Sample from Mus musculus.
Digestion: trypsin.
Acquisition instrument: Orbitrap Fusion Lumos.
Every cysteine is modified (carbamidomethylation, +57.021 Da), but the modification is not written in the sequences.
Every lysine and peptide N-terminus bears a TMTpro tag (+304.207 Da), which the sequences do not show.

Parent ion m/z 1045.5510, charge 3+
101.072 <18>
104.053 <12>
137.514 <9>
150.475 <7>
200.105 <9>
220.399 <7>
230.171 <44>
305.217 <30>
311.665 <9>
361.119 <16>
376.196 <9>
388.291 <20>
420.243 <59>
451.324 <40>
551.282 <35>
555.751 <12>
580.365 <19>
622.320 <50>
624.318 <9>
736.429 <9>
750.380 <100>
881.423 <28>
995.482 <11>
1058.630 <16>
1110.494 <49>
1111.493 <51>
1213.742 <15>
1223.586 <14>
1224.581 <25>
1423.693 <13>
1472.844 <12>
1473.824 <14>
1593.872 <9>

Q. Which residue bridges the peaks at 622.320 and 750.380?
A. Observed difference: 128.060. Matching residue: glutamine (Q). Residue mass: 128.059.

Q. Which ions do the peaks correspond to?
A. 101.072 [Imm-Q], 104.053 [Imm-M], 200.105 [internal-AQ], 305.217 [whole tag], 361.119 [internal-MND], 420.243 [b1], 451.324 [y1], 551.282 [b2], 580.365 [y2], 622.320 [b3], 736.429 [y7++], 750.380 [b4], 881.423 [b5], 1110.494 [b7], 1111.493 [b7 M+1], 1213.742 [y5], 1223.586 [b8]

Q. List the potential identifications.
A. DMAQMNDLQAQIEESNKEK
Confidence: 99%

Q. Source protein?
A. Unconventional myosin-XVIIIa (Myo18a, Q9JMH9), residues 1768 to 1786.

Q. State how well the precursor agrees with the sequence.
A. Calc. m/z 1045.5475, error +3.4 ppm.

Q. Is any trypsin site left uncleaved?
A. Missed cleavages: 1; C-terminal to K17.